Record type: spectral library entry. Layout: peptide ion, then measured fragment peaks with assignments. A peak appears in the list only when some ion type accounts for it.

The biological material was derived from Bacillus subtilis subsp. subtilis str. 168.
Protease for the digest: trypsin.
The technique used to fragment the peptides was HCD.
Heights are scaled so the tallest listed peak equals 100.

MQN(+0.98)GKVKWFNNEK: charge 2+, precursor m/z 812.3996
(101.071,6%) immonium Q
(104.053,100%) immonium M
(120.080,8%) immonium F
(129.102,70%) y1-H2O
(130.085,13%) y1-NH3
(147.112,17%) y1
(159.091,9%) immonium W
(186.123,18%) int GK
(228.169,6%) int KV
(229.092,7%) int NN
(243.079,27%) b2-NH3
(244.092,12%) int QN(+0.98)
(258.143,14%) y2-H2O
(260.105,40%) b2
(276.154,16%) y2
(301.148,12%) int N(+0.98)GK
(373.169,10%) y3-NH3
(375.130,7%) b3
(390.196,18%) y3
(400.218,19%) int N(+0.98)GKV
(504.239,27%) y4
(560.249,8%) b5
(625.336,17%) y10++
(631.317,7%) a6
(634.281,7%) y5-NH3
(641.306,11%) b6-H2O
(651.307,40%) y5
(659.314,19%) b6
(682.848,22%) y11++
(737.867,8%) y12-H2O++
(738.368,14%) y12-NH3++
(803.885,10%) p-NH3++
(819.373,10%) y6-H2O
(820.358,12%) y6-NH3
(837.385,51%) y6
(947.466,4%) y7-H2O
(948.462,13%) y7-NH3
(965.482,43%) y7
(973.486,6%) b8
(1047.527,8%) y8-NH3
(1064.547,28%) y8
(1192.640,6%) y9
(1232.637,4%) y10-NH3
(1249.668,15%) y10
(1330.623,4%) b11-H2O
(1347.654,15%) y11-NH3
(1364.694,46%) y11
Estimated confidence: very high

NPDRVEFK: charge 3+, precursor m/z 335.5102
(102.055,16%) immonium E
(112.087,8%) immonium R-NH3
(120.081,92%) immonium F
(129.102,100%) y1-H2O
(130.086,50%) y1-NH3
(147.112,50%) y1
(195.074,5%) b2-NH3
(276.169,8%) y2-H2O
(294.180,46%) y2
(297.495,5%) y7+++
(339.698,6%) y5++
(369.187,13%) int PDR
(385.218,8%) int RVE
(397.213,12%) y6++
(405.211,31%) y3-H2O
(423.224,11%) y3
(445.739,11%) y7++
(500.244,16%) int DRVE
(522.290,7%) y4
(597.297,37%) int PDRVE
(744.367,8%) int PDRVEF
Estimated confidence: very high

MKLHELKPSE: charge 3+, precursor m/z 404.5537
(102.055,51%) immonium E
(104.053,95%) immonium M
(110.071,92%) immonium H
(130.050,25%) y1-H2O
(148.060,34%) y1
(235.092,34%) y2
(332.144,100%) y3
(362.182,24%) int LHE-H2O
(380.193,49%) int LHE
(420.214,47%) y7++
(460.233,35%) y4
(493.275,25%) int LHEL
(573.328,16%) y5
(702.358,29%) y6
(821.424,26%) y7-H2O
(839.427,25%) y7
Estimated confidence: high